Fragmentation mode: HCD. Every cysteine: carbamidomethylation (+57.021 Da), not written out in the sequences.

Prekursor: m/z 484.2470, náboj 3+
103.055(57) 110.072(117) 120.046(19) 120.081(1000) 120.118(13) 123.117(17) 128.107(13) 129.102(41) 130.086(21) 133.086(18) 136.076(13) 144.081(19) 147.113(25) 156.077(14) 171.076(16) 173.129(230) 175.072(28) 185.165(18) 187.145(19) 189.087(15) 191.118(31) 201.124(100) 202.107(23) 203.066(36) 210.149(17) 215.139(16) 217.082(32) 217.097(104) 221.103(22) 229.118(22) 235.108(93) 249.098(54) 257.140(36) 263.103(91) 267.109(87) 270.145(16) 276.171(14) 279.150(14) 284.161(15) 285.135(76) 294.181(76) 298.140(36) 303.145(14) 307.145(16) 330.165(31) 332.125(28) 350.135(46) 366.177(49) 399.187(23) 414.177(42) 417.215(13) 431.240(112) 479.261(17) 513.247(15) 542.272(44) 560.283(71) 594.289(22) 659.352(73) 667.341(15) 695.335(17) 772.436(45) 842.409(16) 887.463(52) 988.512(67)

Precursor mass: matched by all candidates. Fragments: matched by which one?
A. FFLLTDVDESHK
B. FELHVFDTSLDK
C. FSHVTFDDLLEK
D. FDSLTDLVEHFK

D, that is, FDSLTDLVEHFK. Matching b and y ions: 1 for A, 1 for B, 2 for C and 10 for D.

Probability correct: 99%
Interpreted peaks:
147.11,y1
294.18,y2
431.24,y3
560.28,y4
659.35,y5
772.44,y6
887.46,y7
988.51,y8
263.10,b2
350.14,b3
129.10,y1-H2O
130.09,y1-NH3
276.17,y2-H2O
542.27,y4-H2O
332.13,b3-H2O
235.11,a2
173.13,int SL-CO
175.07,int DS-CO
187.15,int LT-CO
189.09,int TD-CO
201.12,int SL
203.07,int DS
215.14,int LT
217.08,int TD
229.12,int DL
249.10,int EH-H2O
257.14,int HF-CO
267.11,int EH
285.14,int HF
330.17,int LTD
366.18,int VEH
414.18,int EHF
479.26,int LVEH
513.25,int VEHF
110.07,H immonium
120.08,F immonium